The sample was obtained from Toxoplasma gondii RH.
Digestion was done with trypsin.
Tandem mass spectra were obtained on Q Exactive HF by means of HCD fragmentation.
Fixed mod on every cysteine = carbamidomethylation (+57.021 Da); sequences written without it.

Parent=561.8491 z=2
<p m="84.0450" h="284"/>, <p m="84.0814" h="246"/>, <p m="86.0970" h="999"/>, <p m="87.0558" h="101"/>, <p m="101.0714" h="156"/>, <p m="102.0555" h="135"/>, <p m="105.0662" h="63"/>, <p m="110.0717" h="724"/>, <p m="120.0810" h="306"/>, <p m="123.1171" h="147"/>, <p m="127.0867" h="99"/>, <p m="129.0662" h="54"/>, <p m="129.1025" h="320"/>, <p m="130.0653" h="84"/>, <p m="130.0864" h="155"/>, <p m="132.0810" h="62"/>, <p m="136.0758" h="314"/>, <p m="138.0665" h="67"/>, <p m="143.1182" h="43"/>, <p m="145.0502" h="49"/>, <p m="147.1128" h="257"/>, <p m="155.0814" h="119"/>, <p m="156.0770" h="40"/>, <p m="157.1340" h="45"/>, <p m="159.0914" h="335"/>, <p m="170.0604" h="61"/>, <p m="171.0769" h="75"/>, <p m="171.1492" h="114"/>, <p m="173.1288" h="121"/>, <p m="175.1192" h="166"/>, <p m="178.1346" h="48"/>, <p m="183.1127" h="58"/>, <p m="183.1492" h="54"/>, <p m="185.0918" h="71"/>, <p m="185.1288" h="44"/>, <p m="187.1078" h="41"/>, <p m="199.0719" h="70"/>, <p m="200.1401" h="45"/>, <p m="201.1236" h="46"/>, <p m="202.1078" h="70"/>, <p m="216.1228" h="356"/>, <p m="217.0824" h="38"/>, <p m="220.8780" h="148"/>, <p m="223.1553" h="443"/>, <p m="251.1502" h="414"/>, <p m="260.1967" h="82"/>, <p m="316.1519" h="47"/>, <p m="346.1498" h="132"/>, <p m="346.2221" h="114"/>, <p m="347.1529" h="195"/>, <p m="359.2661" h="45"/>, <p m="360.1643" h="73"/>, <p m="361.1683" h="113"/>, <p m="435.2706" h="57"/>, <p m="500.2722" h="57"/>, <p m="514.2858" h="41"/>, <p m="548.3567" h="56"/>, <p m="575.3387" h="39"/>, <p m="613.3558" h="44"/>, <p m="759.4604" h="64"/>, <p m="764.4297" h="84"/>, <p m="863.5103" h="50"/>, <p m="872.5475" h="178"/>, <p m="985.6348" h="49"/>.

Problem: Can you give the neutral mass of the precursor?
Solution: Applying (m/z − 1.00728) × 2 yields 1121.684 Da.

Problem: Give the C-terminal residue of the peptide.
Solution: K = lysine.

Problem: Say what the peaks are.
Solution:
- Imm-L/I, 86.0970
- Imm-H, 110.0717
- a_2, 223.1553
- b_2, 251.1502
- y_1-H2O, 129.1025
- Imm-E-H2O, 84.0450
- y_1, 147.1128
- Imm-K-NH3, 84.0814
- y_8, 872.5475
- y_1-NH3, 130.0864
- Imm-E, 102.0555
- int. IS-CO, 173.1288
- b_3-H2O, 346.2221
- b_7, 764.4297
- y_2, 260.1967
- int. SE-H2O, 199.0719
- y_7, 759.4604
- int. IS-H2O, 183.1127
- b_4, 435.2706
- b_5, 548.3567
- b_8, 863.5103
- y_9, 985.6348
- int. SEV, 316.1519
- int. IS, 201.1236
- int. LA-CO, 157.1340
- y_3, 359.2661
- int. LA, 185.1288
- y_5, 575.3387
- int. SE, 217.0824

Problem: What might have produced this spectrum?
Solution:
* HLLAISEVIK, probability 99%

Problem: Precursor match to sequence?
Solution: Expected m/z 561.8477; deviation +2.5 ppm.

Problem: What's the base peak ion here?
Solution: At m/z 86.0970: Imm-L/I, corresponding to the immonium ion of leucine or isoleucine.